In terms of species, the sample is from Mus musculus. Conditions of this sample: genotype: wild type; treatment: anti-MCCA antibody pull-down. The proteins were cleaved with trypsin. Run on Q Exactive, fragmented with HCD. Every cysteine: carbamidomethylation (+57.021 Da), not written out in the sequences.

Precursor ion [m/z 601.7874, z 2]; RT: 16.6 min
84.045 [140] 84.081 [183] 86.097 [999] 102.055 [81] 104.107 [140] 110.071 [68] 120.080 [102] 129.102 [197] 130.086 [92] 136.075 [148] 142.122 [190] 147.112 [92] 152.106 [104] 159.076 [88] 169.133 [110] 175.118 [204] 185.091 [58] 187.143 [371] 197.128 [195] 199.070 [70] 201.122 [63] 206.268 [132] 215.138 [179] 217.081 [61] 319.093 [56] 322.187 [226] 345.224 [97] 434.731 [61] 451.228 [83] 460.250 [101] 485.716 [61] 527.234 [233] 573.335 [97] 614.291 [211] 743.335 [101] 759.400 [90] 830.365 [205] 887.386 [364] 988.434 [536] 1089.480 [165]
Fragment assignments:
175.118: y1 +R
322.187: y2 +F
451.228: y3 +Q(+0.98)
614.291: y4 +Y
743.335: y5 +E
830.365: y6 +S
887.386: y7 +G
988.434: y8 +T
1089.480: y9 +T
215.138: b2 +LT
485.716: y8-H2O 2+
197.128: b2-H2O
187.143: a2
159.076: internal TG
199.070: internal SE-H2O
217.081: internal SE
84.045: imm E-H2O
86.097: imm L/I
102.055: imm E
120.080: imm F
136.075: imm Y
Match: LTTGSEYQ(+0.98)FR
ID confidence: confident, 99%
Modified residues: deamidation on Q8
Explained intensity: 68%
Bonds covered: 9 of 9
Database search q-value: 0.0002
Precursor neutral mass: 1201.560 Da